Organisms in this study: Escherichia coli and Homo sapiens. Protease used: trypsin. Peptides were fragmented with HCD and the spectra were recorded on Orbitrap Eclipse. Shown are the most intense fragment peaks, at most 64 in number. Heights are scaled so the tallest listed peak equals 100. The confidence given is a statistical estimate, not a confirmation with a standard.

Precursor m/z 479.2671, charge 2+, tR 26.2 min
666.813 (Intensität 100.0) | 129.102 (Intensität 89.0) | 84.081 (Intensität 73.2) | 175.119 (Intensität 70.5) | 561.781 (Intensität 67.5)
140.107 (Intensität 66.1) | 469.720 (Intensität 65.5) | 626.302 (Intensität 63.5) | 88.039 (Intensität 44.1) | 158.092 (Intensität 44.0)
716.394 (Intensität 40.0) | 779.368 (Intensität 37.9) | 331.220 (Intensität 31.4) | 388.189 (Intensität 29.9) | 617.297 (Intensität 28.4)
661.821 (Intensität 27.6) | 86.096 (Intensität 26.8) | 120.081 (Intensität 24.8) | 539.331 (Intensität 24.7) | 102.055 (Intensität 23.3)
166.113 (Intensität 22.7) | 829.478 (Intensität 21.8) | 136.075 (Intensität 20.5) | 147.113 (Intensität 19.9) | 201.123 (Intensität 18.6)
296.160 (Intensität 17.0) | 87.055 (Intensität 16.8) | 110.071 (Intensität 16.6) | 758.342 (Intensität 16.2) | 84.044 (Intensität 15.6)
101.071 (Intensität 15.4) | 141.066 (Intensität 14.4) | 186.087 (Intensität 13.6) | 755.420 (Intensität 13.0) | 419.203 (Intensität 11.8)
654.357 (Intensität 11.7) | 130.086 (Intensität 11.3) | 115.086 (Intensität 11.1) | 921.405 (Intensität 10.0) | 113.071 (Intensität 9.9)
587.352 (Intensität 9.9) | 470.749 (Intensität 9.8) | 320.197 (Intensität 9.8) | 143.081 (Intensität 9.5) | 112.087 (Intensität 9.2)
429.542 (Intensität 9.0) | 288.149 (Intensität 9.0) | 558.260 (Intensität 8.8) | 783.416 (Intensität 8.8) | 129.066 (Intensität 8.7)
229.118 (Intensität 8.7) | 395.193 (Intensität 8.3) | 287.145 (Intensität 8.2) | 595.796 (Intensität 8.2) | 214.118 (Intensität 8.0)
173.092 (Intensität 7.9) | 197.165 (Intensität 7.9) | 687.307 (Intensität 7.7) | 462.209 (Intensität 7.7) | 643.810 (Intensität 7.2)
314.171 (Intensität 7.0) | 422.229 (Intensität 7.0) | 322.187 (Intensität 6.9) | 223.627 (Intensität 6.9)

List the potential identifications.
FRDGPPLR (almost certain)

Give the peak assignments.
175.119 is y1 | 88.039 is immonium D | 158.092 is y1-NH3 | 86.096 is immonium L/I | 120.081 is immonium F | 539.331 is y5 | 755.420 is a7 | 419.203 is b3 | 654.357 is y6 | 470.749 is precursor-NH3^2+ | 112.087 is immonium R-NH3 | 783.416 is b7 | 287.145 is b5^2+

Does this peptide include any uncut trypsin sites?
1, after R2.